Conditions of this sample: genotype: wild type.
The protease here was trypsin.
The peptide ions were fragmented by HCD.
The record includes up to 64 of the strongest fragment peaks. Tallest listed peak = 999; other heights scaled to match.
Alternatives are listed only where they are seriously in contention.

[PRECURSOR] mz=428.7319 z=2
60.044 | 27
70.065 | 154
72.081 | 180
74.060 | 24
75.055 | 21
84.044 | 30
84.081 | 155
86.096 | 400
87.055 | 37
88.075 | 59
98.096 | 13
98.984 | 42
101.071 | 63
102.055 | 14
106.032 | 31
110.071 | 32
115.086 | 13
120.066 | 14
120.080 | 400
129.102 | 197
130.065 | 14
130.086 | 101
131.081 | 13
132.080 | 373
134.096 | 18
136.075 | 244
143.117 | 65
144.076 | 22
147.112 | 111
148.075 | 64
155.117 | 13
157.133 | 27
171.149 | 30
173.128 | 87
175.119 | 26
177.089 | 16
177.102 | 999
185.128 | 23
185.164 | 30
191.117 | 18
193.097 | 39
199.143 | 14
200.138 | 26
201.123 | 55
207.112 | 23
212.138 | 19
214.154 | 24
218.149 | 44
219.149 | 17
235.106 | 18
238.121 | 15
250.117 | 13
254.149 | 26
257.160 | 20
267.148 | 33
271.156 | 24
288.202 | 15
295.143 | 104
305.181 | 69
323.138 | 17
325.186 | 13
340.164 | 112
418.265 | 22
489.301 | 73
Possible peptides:
* (cam)-FYALSAK 0.75
Peak annotations:
60.044 | 27 [S immonium]
70.065 | 154 [unknown]
72.081 | 180 [unknown]
74.060 | 24 [unknown]
75.055 | 21 [unknown]
84.044 | 30 [unknown]
84.081 | 155 [K-NH3 immonium]
86.096 | 400 [L/I immonium]
87.055 | 37 [unknown]
88.075 | 59 [unknown]
98.096 | 13 [unknown]
98.984 | 42 [unknown]
101.071 | 63 [unknown]
102.055 | 14 [unknown]
106.032 | 31 [unknown]
110.071 | 32 [unknown]
115.086 | 13 [unknown]
120.066 | 14 [unknown]
120.080 | 400 [F immonium]
129.102 | 197 [y1-H2O]
130.065 | 14 [unknown]
130.086 | 101 [y1-NH3]
131.081 | 13 [unknown]
132.080 | 373 [unknown]
134.096 | 18 [unknown]
136.075 | 244 [Y immonium]
143.117 | 65 [unknown]
144.076 | 22 [unknown]
147.112 | 111 [y1]
148.075 | 64 [unknown]
155.117 | 13 [unknown]
157.133 | 27 [int AL-CO]
171.149 | 30 [unknown]
173.128 | 87 [unknown]
175.119 | 26 [unknown]
177.089 | 16 [unknown]
177.102 | 999 [a1]
185.128 | 23 [int AL]
185.164 | 30 [unknown]
191.117 | 18 [unknown]
193.097 | 39 [unknown]
199.143 | 14 [unknown]
200.138 | 26 [y2-H2O]
201.123 | 55 [y2-NH3]
207.112 | 23 [int YA-CO]
212.138 | 19 [unknown]
214.154 | 24 [unknown]
218.149 | 44 [y2]
219.149 | 17 [unknown]
235.106 | 18 [int YA]
238.121 | 15 [unknown]
250.117 | 13 [unknown]
254.149 | 26 [unknown]
257.160 | 20 [unknown]
267.148 | 33 [unknown]
271.156 | 24 [unknown]
288.202 | 15 [unknown]
295.143 | 104 [unknown]
305.181 | 69 [y3]
323.138 | 17 [unknown]
325.186 | 13 [unknown]
340.164 | 112 [a2]
418.265 | 22 [y4]
489.301 | 73 [y5]